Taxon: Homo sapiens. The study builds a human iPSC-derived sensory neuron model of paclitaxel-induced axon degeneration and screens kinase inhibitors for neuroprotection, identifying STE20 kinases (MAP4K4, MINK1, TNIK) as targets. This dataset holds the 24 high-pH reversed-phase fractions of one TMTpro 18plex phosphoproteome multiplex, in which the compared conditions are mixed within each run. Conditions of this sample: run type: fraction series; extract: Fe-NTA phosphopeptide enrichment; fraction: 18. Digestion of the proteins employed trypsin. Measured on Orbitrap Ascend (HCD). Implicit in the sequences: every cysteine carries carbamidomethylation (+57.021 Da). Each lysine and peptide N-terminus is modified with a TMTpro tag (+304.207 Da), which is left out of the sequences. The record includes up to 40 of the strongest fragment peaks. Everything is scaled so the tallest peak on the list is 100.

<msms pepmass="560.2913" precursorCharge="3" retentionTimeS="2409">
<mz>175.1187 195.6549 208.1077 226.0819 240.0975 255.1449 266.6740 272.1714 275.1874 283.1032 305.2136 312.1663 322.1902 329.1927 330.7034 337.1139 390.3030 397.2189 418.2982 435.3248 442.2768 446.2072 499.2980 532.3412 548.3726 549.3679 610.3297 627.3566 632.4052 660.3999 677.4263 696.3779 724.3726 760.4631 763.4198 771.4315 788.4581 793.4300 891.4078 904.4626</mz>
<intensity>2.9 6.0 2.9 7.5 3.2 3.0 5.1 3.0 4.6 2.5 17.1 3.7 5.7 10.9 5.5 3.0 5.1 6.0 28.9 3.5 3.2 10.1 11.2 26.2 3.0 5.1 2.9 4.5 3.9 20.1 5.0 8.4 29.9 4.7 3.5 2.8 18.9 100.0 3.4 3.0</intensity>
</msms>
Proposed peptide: LNQQPS[Phospho]QGLGPR (confident, 99%)
Mods: phosphorylation on S6 | Calculated monoisotopic mass: 1677.8524 Da | Matched intensity: 75% | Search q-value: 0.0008 | Protein: Guanine nucleotide-binding protein-like 1 (GNL1, P36915) | Position in protein: 63-74 | Protein's organism: Homo sapiens | Precursor neutral mass: 1677.852 Da | Residues whose order the peaks leave open: P5-S6
Interpreted peaks:
ion	m/z
y1	175.12
y2-NH3	255.14
y2	272.17
tag ion	305.21
y3-NH3	312.17
y3	329.19
a1	390.30
y8-H3PO4++	397.22
b1	418.30
y4	442.28
y8++	446.21
y5	499.30
b2	532.34
y6-NH3	610.33
y6	627.36
a3	632.41
b3	660.40
y7-H3PO4	696.38
a4	760.46
b4-NH3	771.43
b4	788.46
y8-H3PO4	793.43
y8	891.41